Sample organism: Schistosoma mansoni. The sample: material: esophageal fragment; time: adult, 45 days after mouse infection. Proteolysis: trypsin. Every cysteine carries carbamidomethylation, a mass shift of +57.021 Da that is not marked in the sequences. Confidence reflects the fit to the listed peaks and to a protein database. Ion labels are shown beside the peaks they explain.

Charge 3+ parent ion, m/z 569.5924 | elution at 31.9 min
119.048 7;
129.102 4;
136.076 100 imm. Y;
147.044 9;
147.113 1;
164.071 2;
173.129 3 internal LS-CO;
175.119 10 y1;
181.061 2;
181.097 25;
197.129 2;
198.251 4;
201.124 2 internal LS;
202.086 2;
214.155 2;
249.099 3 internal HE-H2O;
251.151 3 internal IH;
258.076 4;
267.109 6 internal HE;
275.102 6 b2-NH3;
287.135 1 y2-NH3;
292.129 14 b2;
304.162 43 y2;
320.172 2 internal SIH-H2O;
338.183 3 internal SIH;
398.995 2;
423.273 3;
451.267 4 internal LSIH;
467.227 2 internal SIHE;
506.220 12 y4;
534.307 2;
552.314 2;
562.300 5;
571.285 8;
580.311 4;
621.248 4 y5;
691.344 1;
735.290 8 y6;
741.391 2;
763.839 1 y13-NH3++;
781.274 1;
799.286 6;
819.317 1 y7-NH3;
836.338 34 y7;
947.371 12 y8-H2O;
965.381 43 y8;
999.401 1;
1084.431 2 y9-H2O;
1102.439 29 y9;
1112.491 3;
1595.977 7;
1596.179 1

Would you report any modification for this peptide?
No, none.

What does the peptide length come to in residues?
14 residues long.

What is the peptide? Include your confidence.
* YQLSIHETNDSDER (99%)

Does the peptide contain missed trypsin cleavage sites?
Zero missed sites.